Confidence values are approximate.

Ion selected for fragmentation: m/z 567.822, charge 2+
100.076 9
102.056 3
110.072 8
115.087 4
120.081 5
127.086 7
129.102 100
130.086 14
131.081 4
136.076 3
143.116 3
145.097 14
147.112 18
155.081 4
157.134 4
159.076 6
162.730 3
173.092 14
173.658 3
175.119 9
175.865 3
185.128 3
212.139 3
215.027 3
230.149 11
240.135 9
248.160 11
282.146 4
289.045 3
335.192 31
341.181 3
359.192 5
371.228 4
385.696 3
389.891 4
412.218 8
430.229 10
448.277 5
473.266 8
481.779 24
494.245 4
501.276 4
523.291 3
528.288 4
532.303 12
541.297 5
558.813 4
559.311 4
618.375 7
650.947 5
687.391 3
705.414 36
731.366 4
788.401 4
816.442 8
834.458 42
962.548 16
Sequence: ATKESGLISTK (0.99)
Modified residues: none
Molecular formula: C48H87N13O18
Theoretical neutral mass: 1133.6292 Da
Bond coverage: 9 of 10
Identified fragments: y1 147.112, y2 248.160, y3 335.192, y4 448.277, y6 618.375, y7 705.414, y8 834.458, y9 962.548, y9^2 481.779, y10^2 532.303, b2 173.092, b4 430.229, y1-18 129.102, y1-17 130.086, y2-18 230.149, y8-18 816.442, y9-17^2 473.266, b2-18 155.081, b4-18 412.218, a2 145.097, prec-18^2 558.813, prec-17^2 559.311, int TKE-18 341.181, int TKE 359.192, int SGLI 371.228, immonium E 102.056

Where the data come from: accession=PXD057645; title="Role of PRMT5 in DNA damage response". Material from Homo sapiens was analysed. The protein sample was treated with trypsin for digestion. Tandem mass spectra were obtained on Orbitrap Exploris 240 by means of HCD fragmentation.